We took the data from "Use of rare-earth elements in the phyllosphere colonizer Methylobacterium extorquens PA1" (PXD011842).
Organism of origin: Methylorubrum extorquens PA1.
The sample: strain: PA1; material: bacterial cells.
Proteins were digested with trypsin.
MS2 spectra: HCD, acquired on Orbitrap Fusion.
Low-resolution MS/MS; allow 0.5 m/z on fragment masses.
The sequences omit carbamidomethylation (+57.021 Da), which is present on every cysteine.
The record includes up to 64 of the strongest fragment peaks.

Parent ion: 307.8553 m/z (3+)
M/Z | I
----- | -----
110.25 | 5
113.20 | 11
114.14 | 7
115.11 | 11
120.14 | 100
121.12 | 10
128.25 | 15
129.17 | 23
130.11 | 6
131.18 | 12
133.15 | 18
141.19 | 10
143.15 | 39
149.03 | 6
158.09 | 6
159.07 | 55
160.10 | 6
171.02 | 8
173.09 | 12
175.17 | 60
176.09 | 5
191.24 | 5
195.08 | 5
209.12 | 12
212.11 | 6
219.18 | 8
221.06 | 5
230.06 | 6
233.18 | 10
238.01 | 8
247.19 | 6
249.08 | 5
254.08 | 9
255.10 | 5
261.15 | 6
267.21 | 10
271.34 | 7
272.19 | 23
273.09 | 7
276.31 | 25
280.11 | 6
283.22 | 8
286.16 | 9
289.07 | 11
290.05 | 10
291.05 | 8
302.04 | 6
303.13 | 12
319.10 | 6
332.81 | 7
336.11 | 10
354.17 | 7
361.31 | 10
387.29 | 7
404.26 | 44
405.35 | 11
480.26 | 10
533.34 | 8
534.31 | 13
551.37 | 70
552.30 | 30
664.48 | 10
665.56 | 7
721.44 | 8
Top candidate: VTGLFTKR
Match confidence: confident
Modified residues: none
Theoretical neutral mass: 920.5444 Da
Explained intensity: 48%
Backbone bonds with an ion: 6 of 7
From protein: Signal recognition particle receptor FtsY (ftsY, A0AAX3W9C2)
Order taken from the database: V1-T2
Explained peaks: immonium F = 120.14, y4 = 551.37, y1 = 175.17, y3 = 404.26, y4 M+1 = 552.30, y4(2+) = 276.31, y4-17 = 534.31, a2 = 173.09, y2 = 303.13, y3 M+1 = 405.35, y6(2+) = 361.31, y5 = 664.48, y4-18(2+) = 267.21, y6 = 721.44, y4-18 = 533.34, y3-17 = 387.29, y5(2+) = 332.81, y1-17 = 158.09